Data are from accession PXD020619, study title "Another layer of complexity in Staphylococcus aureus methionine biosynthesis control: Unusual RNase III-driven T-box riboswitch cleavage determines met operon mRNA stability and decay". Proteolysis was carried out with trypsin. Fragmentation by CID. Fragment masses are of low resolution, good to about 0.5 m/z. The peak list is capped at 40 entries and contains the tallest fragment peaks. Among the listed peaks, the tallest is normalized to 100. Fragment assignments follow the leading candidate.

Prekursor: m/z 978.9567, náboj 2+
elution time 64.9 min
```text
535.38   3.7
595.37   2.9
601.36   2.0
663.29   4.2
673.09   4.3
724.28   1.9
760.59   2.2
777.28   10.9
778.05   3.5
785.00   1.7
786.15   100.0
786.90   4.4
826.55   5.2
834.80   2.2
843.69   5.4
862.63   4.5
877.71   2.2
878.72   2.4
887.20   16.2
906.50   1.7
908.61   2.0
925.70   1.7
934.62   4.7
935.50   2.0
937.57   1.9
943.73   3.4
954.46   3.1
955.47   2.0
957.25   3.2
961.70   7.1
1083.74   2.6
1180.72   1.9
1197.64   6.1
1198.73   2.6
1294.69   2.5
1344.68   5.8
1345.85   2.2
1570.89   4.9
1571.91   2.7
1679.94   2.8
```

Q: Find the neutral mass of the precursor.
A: 1955.899 Da, where the mass equals 2 times (m/z − 1.00728).

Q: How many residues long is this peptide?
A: A total of 16 residues.

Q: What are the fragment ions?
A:
y4	535.38
y5 +K	663.29
y6 +Y	826.55
y7 +Q	954.46
y8 +E	1083.74
y9 +N	1197.64
y10 +F	1344.68
y10^2	673.09
y12 +PE	1570.89
y12^2	786.15
y13^2 +D	843.69
y14^2 +S	887.20
y15^2 +L	943.73
b7	760.59
b11	1294.69
b14 +KEQ	1679.94
y7-NH3	937.57
y12-H2O^2	777.28
y15-H2O^2	934.62
b6-H2O	595.37
y7 M+1	955.47
y9 M+1	1198.73
y10 M+1	1345.85
y12 M+1	1571.91

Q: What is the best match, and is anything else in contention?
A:
#1 ALSDPEFNEQYKEQMK (near certain)

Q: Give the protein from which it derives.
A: Thymidylate synthase (thyA, A6QGX8), residues 111 to 126.